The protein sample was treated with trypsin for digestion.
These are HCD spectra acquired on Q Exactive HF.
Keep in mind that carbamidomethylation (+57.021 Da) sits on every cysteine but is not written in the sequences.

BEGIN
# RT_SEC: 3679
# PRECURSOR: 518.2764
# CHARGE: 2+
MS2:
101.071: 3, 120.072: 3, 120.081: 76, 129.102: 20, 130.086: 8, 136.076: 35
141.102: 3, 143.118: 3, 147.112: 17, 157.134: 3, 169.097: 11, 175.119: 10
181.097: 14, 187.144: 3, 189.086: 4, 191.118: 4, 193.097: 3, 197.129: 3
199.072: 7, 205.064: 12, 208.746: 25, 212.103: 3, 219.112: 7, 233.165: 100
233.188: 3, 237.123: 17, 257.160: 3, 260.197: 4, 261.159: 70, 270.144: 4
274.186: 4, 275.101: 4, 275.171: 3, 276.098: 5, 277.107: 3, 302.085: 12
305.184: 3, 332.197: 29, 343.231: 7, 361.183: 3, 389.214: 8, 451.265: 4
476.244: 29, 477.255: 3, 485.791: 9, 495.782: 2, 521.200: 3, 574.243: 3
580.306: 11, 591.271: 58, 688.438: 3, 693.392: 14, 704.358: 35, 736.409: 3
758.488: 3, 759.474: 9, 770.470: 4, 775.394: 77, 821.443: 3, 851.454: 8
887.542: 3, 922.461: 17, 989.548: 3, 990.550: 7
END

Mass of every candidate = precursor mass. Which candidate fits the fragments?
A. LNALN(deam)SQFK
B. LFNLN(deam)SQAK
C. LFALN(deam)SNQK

Option: C; peptide: LFALN(deam)SNQK.

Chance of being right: 99%
Interpreted peaks:
* 147.112 = y1
* 275.171 = y2
* 389.214 = y3
* 476.244 = y4
* 591.271 = y5
* 704.358 = y6
* 775.394 = y7
* 922.461 = y8
* 261.159 = b2
* 332.197 = b3
* 129.102 = y1-18
* 130.086 = y1-17
* 257.160 = y2-18
* 574.243 = y5-17
* 233.165 = a2
* 191.118 = int FA-28
* 219.112 = int FA
* 101.071 = immonium Q
* 120.081 = immonium F